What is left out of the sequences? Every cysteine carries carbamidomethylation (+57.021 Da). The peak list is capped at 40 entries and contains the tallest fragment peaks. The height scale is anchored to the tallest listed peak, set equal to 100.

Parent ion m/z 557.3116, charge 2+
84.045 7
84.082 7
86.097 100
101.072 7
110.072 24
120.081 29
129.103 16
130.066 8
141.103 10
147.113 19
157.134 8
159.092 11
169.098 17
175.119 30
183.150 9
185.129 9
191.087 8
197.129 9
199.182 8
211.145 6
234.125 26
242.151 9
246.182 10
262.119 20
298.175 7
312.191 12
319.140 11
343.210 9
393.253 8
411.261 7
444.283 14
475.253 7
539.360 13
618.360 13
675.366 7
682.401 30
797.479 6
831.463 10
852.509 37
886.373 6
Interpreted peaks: 175.119 [y1], 682.401 [y6], 852.509 [y8], 262.119 [b2], 319.140 [b3], 234.125 [a2], 86.097 [L/I immonium], 110.072 [H immonium], 120.081 [F immonium]
Rank 1: NFGIGTHVLR (prob. 0.55)
Precursor neutral mass: 1112.609 Da

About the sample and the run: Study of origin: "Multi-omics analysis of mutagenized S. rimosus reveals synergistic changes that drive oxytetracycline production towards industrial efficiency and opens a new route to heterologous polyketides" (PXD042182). Taxonomy: Streptomyces rimosus subsp. rimosus. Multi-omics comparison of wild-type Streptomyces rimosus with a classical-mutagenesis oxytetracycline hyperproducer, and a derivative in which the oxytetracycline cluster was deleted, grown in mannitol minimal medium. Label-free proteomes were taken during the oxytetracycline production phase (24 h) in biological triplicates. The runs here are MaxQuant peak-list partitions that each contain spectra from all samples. Cleavage enzyme: trypsin. Instrument for these spectra: Q Exactive HF. Fragments with a clear isotope pattern were recalculated as singly charged ions.